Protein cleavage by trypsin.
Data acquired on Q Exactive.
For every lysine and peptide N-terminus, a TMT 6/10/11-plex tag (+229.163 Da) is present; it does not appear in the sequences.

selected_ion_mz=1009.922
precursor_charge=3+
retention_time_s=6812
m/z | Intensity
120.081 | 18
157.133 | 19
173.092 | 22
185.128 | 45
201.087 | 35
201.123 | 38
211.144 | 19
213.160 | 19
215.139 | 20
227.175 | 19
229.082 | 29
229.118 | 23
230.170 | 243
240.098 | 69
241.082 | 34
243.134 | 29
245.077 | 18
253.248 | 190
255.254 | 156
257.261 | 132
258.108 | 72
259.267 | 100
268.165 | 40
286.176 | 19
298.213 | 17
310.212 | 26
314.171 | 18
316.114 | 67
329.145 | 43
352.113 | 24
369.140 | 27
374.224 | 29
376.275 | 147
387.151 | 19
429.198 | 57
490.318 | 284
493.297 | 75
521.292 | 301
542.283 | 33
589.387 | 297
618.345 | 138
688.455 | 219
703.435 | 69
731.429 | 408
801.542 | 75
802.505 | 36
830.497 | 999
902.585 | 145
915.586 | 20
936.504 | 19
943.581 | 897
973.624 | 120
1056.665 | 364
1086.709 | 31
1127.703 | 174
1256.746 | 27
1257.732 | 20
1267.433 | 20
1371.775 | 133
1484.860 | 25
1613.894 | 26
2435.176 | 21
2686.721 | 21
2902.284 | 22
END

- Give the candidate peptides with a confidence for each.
  SGFPIVIIAEDIEQEALATLVVNK
ID confidence: 99%
Competing matches: n/a

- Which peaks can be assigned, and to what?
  {"830.497": "b6", "943.581": "b7", "731.429": "b5", "1056.665": "b8", "521.292": "b3", "589.387": "y3", "490.318": "y2", "230.170": "tag ion", "688.455": "y4", "1127.703": "b9", "376.275": "y1", "902.585": "y6", "618.345": "b4", "1371.775": "b11", "973.624": "y7", "801.542": "y5", "493.297": "a3", "258.108": "int. EQ", "240.098": "int. EQ-H2O", "703.435": "a5", "316.114": "int. AED", "429.198": "int. IAED", "185.128": "int. IA", "329.145": "int. QEA", "268.165": "int. LAT-H2O", "201.123": "int. DI-CO", "802.505": "a6", "201.087": "int. AE", "1086.709": "y8", "243.134": "int. IE", "374.224": "b2", "1256.746": "b10", "369.140": "int. EQE-H2O", "1613.894": "b13", "310.212": "int. PIV", "1484.860": "b12", "229.118": "int. DI", "173.092": "int. AT", "215.139": "int. TL", "915.586": "a7", "157.133": "int. IA-CO", "213.160": "int. IV", "286.176": "int. LAT", "227.175": "int. II", "211.144": "int. PI", "387.151": "int. EQE", "314.171": "int. IAE", "245.077": "int. ED", "120.081": "immonium F", "298.213": "int. IIA"}